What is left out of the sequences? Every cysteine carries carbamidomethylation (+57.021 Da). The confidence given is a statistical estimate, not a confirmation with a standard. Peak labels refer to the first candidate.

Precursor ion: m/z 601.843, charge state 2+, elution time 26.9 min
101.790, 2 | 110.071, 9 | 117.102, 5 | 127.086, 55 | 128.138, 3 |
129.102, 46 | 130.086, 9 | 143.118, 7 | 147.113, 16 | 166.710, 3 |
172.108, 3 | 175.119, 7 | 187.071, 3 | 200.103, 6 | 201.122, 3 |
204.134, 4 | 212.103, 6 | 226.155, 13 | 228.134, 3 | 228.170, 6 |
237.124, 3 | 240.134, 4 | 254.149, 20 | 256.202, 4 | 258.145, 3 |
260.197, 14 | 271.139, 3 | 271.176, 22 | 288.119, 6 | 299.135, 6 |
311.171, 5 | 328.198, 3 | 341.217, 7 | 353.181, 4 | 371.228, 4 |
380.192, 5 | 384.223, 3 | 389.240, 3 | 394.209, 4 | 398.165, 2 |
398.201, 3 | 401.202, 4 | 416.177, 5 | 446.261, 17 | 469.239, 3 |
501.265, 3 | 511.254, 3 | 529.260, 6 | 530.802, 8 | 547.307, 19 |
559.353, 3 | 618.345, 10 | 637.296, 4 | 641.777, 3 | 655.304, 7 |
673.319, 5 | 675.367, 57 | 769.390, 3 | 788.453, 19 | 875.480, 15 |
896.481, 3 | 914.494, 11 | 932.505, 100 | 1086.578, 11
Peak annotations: 129.102 y1-H2O+; 130.086 y1-NH3+; 147.113 y1+; 187.071 int(GE); 201.122 int(SL); 240.134 int(GSL-H2O); 254.149 b2-NH3+; 258.145 int(GSL); 260.197 y2+; 271.176 b2+; 288.119 int(TGE); 311.171 b3-NH3+; 328.198 b3+; 371.228 y3-H2O+; 389.240 y3+; 398.201 b4-NH3+; 401.202 int(TGEI); 446.261 y4+; 530.802 y11++; 547.307 y5+; 618.345 y6+; 675.367 y7+; 788.453 y8+; 875.480 y9+; 914.494 y10-H2O+; 932.505 y10+
First choice: (carb)-VKGSLGATGEIK
Assignment confidence: high
Chemical formula: C51H91N15O18 | Calculated monoisotopic mass: 1201.6667 Da | Share of listed intensity explained: 65% | Protein: Neuroblast differentiation-associated protein AHNAK (AHNAK, Q09666) | Taxon: Homo sapiens

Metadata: The biological material was derived from Homo sapiens. Conditions of this sample: clinical group: histologically normal; time: adult; material: lung; extract: basic reversed-phase peptide fractionation; method: basic reversed-phase fractionation, LTQ Orbitrap Velos; fraction: 13. The proteins had been digested by trypsin. Fragment ions were generated by HCD.